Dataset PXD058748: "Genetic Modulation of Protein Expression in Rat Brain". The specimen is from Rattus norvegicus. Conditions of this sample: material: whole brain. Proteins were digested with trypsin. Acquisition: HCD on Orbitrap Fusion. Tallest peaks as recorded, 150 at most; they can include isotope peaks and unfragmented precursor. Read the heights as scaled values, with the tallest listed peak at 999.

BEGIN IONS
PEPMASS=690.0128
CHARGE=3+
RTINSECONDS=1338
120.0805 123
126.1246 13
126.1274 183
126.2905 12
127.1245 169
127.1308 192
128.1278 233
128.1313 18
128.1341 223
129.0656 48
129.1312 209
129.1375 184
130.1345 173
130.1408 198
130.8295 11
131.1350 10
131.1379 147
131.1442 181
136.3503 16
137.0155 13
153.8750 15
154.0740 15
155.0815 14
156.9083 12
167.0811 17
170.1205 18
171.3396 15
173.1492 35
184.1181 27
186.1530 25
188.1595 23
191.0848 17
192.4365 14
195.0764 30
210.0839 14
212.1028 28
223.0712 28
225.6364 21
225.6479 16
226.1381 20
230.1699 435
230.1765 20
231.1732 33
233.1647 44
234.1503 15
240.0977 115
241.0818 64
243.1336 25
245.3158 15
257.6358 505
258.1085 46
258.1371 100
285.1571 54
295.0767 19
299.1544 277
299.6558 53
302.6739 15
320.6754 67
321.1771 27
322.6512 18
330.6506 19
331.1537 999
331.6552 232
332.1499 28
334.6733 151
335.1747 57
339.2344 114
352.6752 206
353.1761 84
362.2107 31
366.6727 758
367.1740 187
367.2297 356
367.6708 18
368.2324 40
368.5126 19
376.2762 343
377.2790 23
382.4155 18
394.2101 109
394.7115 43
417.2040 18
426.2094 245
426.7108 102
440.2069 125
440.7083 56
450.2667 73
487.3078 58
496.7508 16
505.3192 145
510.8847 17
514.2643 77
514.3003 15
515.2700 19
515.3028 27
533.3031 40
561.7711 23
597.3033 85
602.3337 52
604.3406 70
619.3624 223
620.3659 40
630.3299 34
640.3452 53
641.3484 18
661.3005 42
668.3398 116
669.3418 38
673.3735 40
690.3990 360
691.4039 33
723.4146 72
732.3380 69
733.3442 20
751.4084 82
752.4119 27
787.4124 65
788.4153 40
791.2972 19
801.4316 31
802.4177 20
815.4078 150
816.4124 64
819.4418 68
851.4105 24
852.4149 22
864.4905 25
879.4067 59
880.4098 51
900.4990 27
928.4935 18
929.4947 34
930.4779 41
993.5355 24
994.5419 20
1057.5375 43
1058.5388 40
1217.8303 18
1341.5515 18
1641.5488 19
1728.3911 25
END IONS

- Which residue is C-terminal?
  K = lysine.

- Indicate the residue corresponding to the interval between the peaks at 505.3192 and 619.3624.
  The match is asparagine (N): gap 114.0432, residue mass 114.0429.

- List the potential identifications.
  1) [TMT6plex]-HM[Oxidation]M[Oxidation]AFIEQEANEK[TMT6plex], very strong

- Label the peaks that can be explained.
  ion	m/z
immonium F	120.08
reporter	126.12
reporter	126.13
reporter	127.12
reporter	127.13
reporter	128.13
reporter	128.13
reporter	128.13
reporter	129.13
reporter	129.14
reporter	130.13
reporter	130.14
reporter	131.14
reporter	131.14
reporter	131.14
b1(2+)	184.12
cleaved tag	230.17
cleaved tag+i	231.17
int EQ-H2O	240.10
int IE	243.13
b2(2+)	257.64
int EQ	258.11
b2(2+)+i	258.14
int M[Oxidation]M[Oxidation]	295.08
b3(2+)	331.15
b3(2+)+i	331.66
a1	339.23
b4(2+)	366.67
b4(2+)+i	367.17
b1	367.23
b1+i	368.23
y1	376.28
y1+i	377.28
b5(2+)	440.21
b5(2+)+i	440.71
b2-CH4SO	450.27
y2-H2O	487.31
b6(2+)	496.75
y2	505.32
b2	514.26
b2+i	515.27
b3-CH4SO	597.30
y3-NH3	602.33
y3	619.36
y3+i	620.37
b3	661.30
b4-CH4SO	668.34
b4-CH4SO+i	669.34
y4-NH3	673.37
b4	732.34
b4+i	733.34
y5-H2O	801.43
y5-NH3	802.42
b5-CH4SO	815.41
b5-CH4SO+i	816.41
y5	819.44
y12(2+)	851.41
b5	879.41
b5+i	880.41
b6-CH4SO	928.49
y6-H2O	929.49
y6-NH3	930.48
b7-CH4SO	1057.54
b7-CH4SO+i	1058.54